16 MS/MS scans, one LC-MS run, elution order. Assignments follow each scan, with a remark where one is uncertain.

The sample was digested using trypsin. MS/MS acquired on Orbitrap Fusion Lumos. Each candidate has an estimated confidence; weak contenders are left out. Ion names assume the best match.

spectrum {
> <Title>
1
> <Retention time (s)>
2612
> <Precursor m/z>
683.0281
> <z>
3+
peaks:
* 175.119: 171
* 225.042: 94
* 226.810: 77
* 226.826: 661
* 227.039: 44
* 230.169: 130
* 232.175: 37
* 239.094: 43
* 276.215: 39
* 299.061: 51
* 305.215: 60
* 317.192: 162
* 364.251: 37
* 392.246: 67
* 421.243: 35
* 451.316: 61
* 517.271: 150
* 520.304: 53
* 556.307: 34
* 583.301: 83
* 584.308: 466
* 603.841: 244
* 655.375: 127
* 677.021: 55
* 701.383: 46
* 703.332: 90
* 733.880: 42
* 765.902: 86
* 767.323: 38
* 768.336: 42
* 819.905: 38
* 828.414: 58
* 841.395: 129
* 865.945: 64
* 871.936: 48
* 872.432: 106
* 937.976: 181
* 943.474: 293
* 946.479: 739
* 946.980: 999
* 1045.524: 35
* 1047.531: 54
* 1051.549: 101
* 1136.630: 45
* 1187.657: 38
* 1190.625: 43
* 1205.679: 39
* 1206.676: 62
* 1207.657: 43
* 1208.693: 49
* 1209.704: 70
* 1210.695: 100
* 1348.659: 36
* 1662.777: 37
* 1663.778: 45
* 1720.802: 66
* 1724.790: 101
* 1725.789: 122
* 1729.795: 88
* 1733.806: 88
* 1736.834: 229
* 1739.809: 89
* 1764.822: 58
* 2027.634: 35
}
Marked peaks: 175.12 = y1, 317.19 = y3, 517.27 = y5, 703.33 = y7, 1206.68 = y9, 603.84 = y9^2, 828.41 = y13^2, 392.25 = b1, 841.40 = b5, 701.38 = b8^2, 765.90 = b9^2, 865.95 = b11^2, 819.91 = y13-17^2, 364.25 = a1, 677.02 = parent-18^3, 305.22 = whole tag
Assignment: (+304.21)-SW(+3.99)GSDAK(+304.21)GEAEAAR, fairly high
Calculated mass: 2046.0627 Da
Precursor mass error: -0.1 ppm
Explained intensity: 20%

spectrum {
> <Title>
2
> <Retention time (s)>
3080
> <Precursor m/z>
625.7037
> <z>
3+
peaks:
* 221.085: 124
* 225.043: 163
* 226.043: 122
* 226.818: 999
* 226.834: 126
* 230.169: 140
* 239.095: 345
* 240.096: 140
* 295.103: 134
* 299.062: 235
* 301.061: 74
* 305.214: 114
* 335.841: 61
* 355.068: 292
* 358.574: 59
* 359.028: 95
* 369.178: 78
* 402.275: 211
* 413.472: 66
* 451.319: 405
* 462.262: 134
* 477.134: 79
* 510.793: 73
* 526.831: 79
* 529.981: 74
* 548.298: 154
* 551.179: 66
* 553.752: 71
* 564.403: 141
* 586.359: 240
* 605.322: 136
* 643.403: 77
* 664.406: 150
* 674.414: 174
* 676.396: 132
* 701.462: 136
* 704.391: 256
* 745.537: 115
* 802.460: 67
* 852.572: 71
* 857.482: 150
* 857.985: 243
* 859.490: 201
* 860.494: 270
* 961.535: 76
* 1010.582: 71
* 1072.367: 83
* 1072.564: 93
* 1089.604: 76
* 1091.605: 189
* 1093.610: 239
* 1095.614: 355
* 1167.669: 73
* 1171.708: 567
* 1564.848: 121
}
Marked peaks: 402.28 = y4^2, 1171.71 = y8, 586.36 = y8^2, 664.41 = y10^2, 548.30 = b2, 605.32 = b3, 704.39 = b4, 1072.56 = b8, 802.46 = b10^2, 676.40 = a4, 369.18 = int. N(+0.98)GVP, 305.21 = whole tag
Assignment: (+304.21)-QN(+0.98)GVPGVDVK(+304.21)PR, very low

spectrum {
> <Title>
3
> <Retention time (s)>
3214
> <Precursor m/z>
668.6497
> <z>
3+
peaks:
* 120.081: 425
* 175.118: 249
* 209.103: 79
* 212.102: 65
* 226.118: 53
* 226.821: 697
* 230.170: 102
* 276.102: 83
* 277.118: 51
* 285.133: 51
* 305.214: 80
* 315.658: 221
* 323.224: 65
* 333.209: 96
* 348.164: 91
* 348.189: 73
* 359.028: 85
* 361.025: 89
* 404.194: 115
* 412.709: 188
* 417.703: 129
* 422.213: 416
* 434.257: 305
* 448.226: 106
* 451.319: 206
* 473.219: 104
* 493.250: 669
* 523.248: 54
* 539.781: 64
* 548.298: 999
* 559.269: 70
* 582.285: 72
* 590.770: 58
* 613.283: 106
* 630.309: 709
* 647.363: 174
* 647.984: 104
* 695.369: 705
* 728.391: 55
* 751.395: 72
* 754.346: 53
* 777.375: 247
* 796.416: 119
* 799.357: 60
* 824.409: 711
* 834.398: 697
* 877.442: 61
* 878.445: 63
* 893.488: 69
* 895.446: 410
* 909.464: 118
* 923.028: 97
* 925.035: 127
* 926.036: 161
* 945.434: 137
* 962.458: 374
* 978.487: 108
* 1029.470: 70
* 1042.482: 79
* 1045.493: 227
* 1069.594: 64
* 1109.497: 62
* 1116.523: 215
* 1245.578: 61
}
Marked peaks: 175.12 = y1, 422.21 = y3, 493.25 = y4, 630.31 = y5, 315.66 = y5^2, 777.38 = y6, 834.40 = y7, 417.70 = y7^2, 962.46 = y8, 1109.50 = y9, 590.77 = y10^2, 434.26 = b1, 548.30 = b2, 695.37 = b3, 824.41 = b4, 895.45 = b5, 1042.48 = b6, 348.16 = y2-17, 613.28 = y5-17, 945.43 = y8-17, 473.22 = y8-17^2, 1045.49 = y9-64, 1245.58 = y11-64, 877.44 = b5-18, 978.49 = b6-64, 796.42 = a4, 209.10 = int. HA, 276.10 = int. M(+15.99)Q, 277.12 = int. FE, 285.13 = int. FH, 120.08 = immonium F, 305.21 = whole tag, 878.45 = b5-18 M+1
Assignment: (+304.21)-ENFEAM(+15.99)QGFHAGW(+3.99)R, fairly high
Calculated mass: 2002.9280 Da
Precursor mass error: -0.4 ppm
Explained intensity: 71%

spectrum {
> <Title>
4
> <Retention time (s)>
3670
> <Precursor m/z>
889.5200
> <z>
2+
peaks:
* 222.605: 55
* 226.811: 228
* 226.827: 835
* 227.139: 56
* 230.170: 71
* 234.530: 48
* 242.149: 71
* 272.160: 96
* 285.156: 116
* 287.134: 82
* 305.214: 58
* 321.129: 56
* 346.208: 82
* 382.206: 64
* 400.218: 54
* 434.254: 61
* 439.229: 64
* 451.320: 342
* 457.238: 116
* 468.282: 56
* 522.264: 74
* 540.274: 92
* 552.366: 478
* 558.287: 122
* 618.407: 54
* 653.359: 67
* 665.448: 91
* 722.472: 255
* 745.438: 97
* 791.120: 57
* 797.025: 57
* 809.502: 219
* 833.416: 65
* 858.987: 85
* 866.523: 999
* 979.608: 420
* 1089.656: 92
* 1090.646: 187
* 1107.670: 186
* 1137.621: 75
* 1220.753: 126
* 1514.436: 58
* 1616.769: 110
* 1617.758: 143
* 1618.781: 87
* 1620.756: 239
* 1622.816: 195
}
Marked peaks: 451.32 = y1, 552.37 = y2, 665.45 = y3, 722.47 = y4, 809.50 = y5, 866.52 = y6, 979.61 = y7, 1107.67 = y8, 1220.75 = y9, 272.16 = b3, 457.24 = b5, 558.29 = b6, 1089.66 = y8-18, 1090.65 = y8-17, 439.23 = b5-18, 540.27 = b6-18, 653.36 = b7-18, 242.15 = int. IQ, 285.16 = int. VGQ, 287.13 = int. GQT, 400.22 = int. GQTI, 305.21 = whole tag
Assignment: TAVGQTIQIGSGITK(+304.21), high
Calculated mass: 1777.0270 Da
Precursor mass error: -0.9 ppm
Explained intensity: 59%

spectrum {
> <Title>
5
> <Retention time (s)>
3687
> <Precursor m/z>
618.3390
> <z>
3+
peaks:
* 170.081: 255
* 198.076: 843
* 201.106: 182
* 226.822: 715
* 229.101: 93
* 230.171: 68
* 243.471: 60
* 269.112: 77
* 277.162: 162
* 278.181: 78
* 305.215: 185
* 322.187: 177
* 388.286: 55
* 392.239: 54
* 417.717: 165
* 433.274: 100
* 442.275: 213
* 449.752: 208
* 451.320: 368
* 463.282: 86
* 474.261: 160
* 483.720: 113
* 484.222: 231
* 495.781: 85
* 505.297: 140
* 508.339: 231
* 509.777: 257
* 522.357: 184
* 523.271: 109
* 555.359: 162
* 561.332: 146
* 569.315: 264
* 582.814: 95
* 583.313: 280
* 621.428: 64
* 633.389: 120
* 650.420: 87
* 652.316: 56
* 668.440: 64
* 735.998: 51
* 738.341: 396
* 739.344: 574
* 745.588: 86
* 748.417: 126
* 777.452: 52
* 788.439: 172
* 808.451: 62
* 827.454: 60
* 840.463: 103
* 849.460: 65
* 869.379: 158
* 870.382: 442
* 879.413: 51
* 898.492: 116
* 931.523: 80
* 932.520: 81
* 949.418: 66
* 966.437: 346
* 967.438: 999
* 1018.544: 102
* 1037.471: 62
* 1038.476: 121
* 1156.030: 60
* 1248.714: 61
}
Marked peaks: 451.32 = y1, 808.45 = y4, 442.28 = b1, 555.36 = b2, 278.18 = b2^2, 668.44 = b3, 392.24 = b4^2, 898.49 = b5, 449.75 = b5^2, 305.22 = whole tag
Assignment: (+304.21)-HLLDDFNN(+0.98)QK(+304.21), very low or (+304.21)-HLLDDFN(+0.98)NQK(+304.21), very low or (+304.21)-HLLDDFNNQ(+0.98)K(+304.21), very low

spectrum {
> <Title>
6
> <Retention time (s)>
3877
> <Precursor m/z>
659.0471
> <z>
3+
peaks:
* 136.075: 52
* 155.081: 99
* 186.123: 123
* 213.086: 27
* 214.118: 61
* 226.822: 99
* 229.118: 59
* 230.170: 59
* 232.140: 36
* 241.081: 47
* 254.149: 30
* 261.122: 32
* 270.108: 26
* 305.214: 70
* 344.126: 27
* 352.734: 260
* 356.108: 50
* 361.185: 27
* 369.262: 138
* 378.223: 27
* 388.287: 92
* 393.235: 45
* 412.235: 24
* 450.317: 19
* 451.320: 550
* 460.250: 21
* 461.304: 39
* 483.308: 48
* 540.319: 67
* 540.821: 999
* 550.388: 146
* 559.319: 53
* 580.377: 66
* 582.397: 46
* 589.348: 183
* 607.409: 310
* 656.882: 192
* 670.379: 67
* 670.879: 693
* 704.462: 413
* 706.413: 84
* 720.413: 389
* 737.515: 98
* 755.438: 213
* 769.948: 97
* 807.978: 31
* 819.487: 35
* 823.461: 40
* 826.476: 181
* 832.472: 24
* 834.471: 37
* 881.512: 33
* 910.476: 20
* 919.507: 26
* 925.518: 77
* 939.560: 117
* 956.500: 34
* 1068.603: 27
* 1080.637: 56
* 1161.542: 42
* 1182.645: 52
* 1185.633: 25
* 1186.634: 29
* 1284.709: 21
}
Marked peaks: 232.14 = y2, 460.25 = y4, 559.32 = y5, 755.44 = y7, 378.22 = y7^2, 826.48 = y8, 939.56 = y9, 1068.60 = y10, 1182.65 = y11, 881.51 = y13^2, 214.12 = b2, 361.19 = b3, 807.98 = b12^2, 186.12 = a2, 305.21 = whole tag
Assignment: NVFK(+304.21)NEIAPVVVEGR, fairly high
Calculated mass: 1974.1223 Da
Precursor mass error: -1.4 ppm
Explained intensity: 15%

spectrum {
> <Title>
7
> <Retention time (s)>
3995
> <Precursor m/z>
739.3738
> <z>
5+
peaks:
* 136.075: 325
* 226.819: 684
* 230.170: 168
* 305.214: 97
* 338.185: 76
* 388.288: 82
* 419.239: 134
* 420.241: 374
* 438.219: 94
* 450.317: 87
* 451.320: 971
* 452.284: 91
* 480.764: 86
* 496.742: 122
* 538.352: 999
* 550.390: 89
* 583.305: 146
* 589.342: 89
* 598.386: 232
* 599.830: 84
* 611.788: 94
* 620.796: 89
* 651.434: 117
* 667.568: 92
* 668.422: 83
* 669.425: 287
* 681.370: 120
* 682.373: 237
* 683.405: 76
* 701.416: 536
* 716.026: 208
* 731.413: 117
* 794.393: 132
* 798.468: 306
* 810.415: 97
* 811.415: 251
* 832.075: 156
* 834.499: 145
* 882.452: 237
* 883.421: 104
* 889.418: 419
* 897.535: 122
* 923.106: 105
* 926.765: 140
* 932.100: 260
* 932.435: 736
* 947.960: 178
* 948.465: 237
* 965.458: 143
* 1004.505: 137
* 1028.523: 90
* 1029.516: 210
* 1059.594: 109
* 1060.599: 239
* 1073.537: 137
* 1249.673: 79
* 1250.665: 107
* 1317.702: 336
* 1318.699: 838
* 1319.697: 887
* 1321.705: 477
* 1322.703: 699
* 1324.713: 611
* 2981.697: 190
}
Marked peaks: 451.32 = y1, 538.35 = y2, 701.42 = y3, 1029.52 = y15^2, 452.28 = b1, 589.34 = b2, 438.22 = b5^2, 599.83 = b8^2, 947.96 = b14^2, 1004.51 = b15^2, 932.10 = b22^3, 683.41 = y3-18, 1317.70 = b9-18, 1318.70 = b9-17, 136.08 = immonium Y, 305.21 = whole tag, 932.44 = b22^3 M+1, 948.47 = b14^2 M+1, 1319.70 = b9-17 M+1
Assignment: (+304.21)-FHN(+0.98)GNLPLHENGMQIHAYNGDEVVYSK(+304.21), medium or (+304.21)-FHNGN(+0.98)LPLHENGMQIHAYNGDEVVYSK(+304.21), very low
The peaks do not settle the modification site.

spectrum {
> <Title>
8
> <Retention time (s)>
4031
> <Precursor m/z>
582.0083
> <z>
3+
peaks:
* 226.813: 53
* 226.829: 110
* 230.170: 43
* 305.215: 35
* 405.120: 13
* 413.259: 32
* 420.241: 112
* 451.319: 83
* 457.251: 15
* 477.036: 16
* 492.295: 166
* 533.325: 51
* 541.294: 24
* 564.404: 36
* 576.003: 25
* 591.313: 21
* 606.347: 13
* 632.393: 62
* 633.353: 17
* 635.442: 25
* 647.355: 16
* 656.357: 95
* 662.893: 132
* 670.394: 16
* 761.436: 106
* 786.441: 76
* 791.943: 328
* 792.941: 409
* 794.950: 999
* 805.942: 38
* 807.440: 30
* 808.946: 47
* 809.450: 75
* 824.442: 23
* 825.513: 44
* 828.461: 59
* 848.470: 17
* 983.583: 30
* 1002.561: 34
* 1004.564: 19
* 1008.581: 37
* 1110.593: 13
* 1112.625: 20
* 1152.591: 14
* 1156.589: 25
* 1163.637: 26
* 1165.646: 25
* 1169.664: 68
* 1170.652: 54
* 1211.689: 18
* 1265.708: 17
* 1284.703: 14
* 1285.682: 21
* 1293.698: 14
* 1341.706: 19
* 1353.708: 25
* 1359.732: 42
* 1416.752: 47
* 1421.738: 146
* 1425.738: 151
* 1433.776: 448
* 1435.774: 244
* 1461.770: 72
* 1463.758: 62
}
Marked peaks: none
Assignment: unidentified

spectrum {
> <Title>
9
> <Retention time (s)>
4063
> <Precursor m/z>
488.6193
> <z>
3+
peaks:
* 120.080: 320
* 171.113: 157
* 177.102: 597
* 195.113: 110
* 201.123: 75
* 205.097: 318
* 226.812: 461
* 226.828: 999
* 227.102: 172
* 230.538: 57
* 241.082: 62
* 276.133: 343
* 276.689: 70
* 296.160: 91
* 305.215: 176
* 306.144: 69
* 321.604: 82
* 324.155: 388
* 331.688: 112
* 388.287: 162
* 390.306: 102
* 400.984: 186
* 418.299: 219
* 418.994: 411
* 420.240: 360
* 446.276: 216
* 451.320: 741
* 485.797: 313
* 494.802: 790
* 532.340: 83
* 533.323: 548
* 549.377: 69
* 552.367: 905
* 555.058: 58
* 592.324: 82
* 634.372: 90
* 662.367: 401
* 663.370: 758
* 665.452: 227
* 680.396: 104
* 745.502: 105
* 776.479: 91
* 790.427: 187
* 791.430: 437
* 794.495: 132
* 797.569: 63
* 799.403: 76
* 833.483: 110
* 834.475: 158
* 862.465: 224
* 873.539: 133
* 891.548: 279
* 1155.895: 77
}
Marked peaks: 451.32 = y1, 552.37 = y2, 276.69 = y2^2, 665.45 = y3, 794.50 = y4, 891.55 = y5, 446.28 = y5^2, 494.80 = y6^2, 205.10 = b2, 276.13 = b3, 799.40 = b8, 776.48 = y4-18, 873.54 = y5-18, 485.80 = y6-18^2, 177.10 = a2, 171.11 = int. AV, 195.11 = int. PP, 201.12 = int. VT, 227.10 = int. PE, 296.16 = int. TPP, 306.14 = int. PPE-18, 324.16 = int. PPE, 120.08 = immonium F, 305.22 = whole tag
Assignment: GFAVTPPELTK(+304.21), high
Calculated mass: 1462.8356 Da
Precursor mass error: +0.3 ppm
Explained intensity: 50%

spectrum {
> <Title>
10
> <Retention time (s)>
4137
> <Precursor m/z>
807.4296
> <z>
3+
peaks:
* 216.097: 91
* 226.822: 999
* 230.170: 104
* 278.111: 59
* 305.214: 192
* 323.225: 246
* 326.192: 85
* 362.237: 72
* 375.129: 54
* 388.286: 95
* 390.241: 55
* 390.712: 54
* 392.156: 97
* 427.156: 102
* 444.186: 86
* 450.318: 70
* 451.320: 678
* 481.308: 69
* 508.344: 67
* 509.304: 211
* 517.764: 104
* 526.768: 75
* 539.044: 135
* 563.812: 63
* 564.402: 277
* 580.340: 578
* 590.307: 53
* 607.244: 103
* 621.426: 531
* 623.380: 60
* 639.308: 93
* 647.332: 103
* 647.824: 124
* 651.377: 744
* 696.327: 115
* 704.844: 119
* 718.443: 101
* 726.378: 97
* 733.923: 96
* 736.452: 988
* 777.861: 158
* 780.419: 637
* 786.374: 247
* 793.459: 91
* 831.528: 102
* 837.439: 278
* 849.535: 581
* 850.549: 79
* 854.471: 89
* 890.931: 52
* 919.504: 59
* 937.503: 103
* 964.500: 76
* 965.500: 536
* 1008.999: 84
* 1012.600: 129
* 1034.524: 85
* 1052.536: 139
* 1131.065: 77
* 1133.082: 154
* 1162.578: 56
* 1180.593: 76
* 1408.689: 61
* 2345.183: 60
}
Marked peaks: 451.32 = y1, 564.40 = y2, 621.43 = y3, 736.45 = y4, 849.54 = y5, 1012.60 = y6, 362.24 = b1, 509.30 = b2, 580.34 = b3, 651.38 = b4, 780.42 = b5, 837.44 = b6, 965.50 = b7, 1052.54 = b8, 1180.59 = b9, 718.44 = y4-18, 1034.52 = b8-18, 1162.58 = b9-18, 481.31 = a2, 623.38 = a4, 937.50 = a7, 216.10 = int. QS, 278.11 = int. NY, 392.16 = int. NNY, 444.19 = int. SQNN, 305.21 = whole tag
Assignment: (+304.21)-GFAAEGQSQNNYLN(+0.98)GLK(+304.21), high
Calculated mass: 2419.2629 Da
Precursor mass error: +1.7 ppm
Explained intensity: 62%

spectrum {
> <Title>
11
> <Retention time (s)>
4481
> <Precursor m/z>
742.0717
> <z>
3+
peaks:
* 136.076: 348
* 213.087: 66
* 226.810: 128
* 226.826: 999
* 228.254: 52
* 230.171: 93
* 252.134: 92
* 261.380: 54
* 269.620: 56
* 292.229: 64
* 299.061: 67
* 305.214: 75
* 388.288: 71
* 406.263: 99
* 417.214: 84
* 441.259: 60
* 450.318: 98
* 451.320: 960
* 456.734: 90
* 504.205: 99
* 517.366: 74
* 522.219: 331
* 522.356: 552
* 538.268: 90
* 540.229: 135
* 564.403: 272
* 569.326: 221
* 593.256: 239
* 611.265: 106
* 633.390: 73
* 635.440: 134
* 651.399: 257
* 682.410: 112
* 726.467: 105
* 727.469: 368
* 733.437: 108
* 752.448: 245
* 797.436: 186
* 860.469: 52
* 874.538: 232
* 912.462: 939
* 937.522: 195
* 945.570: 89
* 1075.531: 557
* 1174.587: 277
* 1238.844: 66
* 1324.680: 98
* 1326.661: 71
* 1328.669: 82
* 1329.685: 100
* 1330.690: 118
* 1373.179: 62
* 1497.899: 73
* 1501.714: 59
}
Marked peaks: 451.32 = y1, 522.36 = y2, 651.40 = y3, 752.45 = y4, 937.52 = y6, 406.26 = b1, 569.33 = b2, 682.41 = b3, 797.44 = b4, 912.46 = b5, 1075.53 = b6, 1174.59 = b7, 633.39 = y3-18, 136.08 = immonium Y, 305.21 = whole tag
Assignment: (+304.21)-TYLDDYVIGQTQ(+0.98)AK(+304.21), high
Calculated mass: 2223.1920 Da
Precursor mass error: +0.6 ppm
Explained intensity: 49%

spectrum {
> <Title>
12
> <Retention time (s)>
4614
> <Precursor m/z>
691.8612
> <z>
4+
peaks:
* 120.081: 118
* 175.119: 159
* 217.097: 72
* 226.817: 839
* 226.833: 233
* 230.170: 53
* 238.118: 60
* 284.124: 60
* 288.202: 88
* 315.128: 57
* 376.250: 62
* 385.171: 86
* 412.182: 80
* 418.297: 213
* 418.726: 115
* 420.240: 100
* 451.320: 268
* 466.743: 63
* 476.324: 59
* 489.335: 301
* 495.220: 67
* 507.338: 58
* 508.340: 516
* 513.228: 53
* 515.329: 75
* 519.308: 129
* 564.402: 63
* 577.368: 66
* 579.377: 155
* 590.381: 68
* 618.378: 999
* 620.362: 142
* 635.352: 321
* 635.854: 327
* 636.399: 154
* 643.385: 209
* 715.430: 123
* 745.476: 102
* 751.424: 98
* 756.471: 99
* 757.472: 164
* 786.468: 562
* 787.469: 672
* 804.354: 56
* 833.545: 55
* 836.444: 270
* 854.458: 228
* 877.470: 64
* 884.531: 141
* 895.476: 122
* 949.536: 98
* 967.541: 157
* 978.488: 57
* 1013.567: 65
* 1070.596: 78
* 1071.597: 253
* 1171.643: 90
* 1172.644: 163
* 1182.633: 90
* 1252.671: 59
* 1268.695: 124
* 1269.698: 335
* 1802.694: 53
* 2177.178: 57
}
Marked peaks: 451.32 = y1, 508.34 = y2, 579.38 = y3, 636.40 = y4, 751.42 = y5, 895.48 = y7, 420.24 = b1, 519.31 = b2, 620.36 = b3, 854.46 = b5, 967.54 = b6, 877.47 = y7-18, 836.44 = b5-18, 949.54 = b6-18, 284.12 = int. PEG, 315.13 = int. EGQ, 412.18 = int. PEGQ, 513.23 = int. PEGQT, 120.08 = immonium F
Assignment: (+304.21)-DVTFSLPEGQTSGFVGSN(+0.98)GAGK(+304.21), fairly high
Calculated mass: 2763.4212 Da
Precursor mass error: -2.0 ppm
Explained intensity: 26%

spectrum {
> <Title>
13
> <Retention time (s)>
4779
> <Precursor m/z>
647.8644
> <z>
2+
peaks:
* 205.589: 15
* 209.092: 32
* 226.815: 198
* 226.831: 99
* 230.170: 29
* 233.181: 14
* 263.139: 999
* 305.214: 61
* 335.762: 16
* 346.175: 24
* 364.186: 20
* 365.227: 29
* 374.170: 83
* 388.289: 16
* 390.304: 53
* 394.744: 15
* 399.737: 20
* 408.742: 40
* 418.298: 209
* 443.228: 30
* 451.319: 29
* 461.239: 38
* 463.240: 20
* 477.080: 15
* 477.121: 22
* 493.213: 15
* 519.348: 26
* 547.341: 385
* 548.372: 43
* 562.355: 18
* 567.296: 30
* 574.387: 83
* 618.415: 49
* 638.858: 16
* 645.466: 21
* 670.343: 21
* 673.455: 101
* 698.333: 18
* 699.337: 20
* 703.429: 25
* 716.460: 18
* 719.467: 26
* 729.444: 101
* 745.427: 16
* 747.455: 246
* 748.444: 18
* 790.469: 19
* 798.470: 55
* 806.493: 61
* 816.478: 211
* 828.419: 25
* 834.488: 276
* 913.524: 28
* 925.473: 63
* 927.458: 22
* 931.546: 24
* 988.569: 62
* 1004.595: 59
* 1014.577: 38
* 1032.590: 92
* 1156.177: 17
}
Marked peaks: 263.14 = y2, 364.19 = y3, 461.24 = y4, 418.30 = b1, 547.34 = b2, 747.46 = b4, 834.49 = b5, 931.55 = b6, 1032.59 = b7, 346.18 = y3-18, 443.23 = y4-18, 729.44 = b4-18, 816.48 = b5-18, 913.52 = b6-18, 1014.58 = b7-18, 390.30 = a1, 519.35 = a2, 618.42 = a3, 806.49 = a5, 1004.60 = a7, 638.86 = parent-18^2, 305.21 = whole tag
Assignment: (+304.21)-LEVTSPTPF, high
Calculated mass: 1293.7141 Da
Precursor mass error: +0.1 ppm
Explained intensity: 68%

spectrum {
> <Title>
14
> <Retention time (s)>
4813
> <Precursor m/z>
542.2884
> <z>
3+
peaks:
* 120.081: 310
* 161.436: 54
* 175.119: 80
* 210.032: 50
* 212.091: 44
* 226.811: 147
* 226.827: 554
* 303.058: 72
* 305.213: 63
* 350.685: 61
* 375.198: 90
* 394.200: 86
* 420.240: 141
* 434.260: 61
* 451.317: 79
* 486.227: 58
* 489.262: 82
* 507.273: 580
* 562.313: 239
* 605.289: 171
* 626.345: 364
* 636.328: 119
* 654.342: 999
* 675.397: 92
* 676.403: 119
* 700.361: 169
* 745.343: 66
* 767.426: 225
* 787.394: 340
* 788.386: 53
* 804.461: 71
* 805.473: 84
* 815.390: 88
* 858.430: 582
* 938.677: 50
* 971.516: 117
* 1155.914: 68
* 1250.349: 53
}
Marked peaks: 175.12 = y1, 375.20 = y3, 605.29 = y5, 787.39 = y7, 394.20 = y7^2, 858.43 = y8, 971.52 = y9, 420.24 = b1, 507.27 = b2, 654.34 = b3, 767.43 = b4, 486.23 = y4-18, 700.36 = y6-18, 350.69 = y6-18^2, 489.26 = b2-18, 636.33 = b3-18, 626.35 = a3, 120.08 = immonium F, 305.21 = whole tag
Assignment: (+304.21)-DSFLAS(-18.01)LTEAER, low or (+304.21)-DSFLASLTE(-18.01)AER, very low or (+304.21)-DSFLASLT(-18.01)EAER, very low
The peaks do not settle the modification site.

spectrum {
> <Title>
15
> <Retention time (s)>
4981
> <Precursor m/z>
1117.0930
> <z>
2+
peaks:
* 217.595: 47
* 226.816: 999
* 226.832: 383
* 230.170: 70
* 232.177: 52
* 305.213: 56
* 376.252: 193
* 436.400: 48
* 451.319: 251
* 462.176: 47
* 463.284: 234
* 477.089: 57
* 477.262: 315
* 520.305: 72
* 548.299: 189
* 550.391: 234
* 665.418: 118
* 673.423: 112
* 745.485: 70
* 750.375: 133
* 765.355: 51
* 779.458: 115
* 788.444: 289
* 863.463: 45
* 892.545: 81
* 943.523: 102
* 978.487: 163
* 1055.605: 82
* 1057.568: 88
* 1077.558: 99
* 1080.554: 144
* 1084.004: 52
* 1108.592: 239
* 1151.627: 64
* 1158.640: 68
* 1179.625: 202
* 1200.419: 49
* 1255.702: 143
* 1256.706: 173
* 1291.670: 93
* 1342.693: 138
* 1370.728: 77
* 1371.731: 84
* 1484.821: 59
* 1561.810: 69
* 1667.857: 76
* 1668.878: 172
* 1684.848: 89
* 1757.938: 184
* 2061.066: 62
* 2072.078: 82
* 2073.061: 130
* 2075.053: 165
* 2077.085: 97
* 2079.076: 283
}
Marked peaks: 943.52 = y9, 1057.57 = y10, 1255.70 = y12, 1370.73 = y13, 477.26 = b2, 548.30 = b3, 750.38 = b4, 863.46 = b5, 978.49 = b6, 1077.56 = b7, 1667.86 = y15-18, 1668.88 = y15-17, 520.31 = a3, 1108.59 = parent-17^2, 305.21 = whole tag, 1256.71 = y12 M+1, 1371.73 = y13 M+1
Assignment: (+304.21)-GDAW(+15.99)IDVVNPATEAVISR, low

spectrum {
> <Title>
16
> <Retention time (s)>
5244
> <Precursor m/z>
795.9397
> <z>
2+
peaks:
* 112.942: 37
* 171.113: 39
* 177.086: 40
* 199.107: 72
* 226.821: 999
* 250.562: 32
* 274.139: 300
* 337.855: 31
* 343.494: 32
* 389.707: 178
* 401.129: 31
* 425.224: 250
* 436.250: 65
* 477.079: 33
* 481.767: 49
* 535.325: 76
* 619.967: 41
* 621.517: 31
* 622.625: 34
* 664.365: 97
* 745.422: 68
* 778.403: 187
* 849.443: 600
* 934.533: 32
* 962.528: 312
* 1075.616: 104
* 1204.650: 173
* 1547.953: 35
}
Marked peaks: 177.09 = y2, 274.14 = y3, 436.25 = b1, 535.33 = b2, 664.37 = b3, 778.40 = b4, 849.44 = b5, 962.53 = b6, 1075.62 = b7, 1204.65 = b8, 934.53 = a6, 171.11 = int. PT-28, 199.11 = int. PT
Assignment: (+304.21)-MVENALLEIPTG, high
Calculated mass: 1589.8659 Da
Precursor mass error: -0.7 ppm
Explained intensity: 53%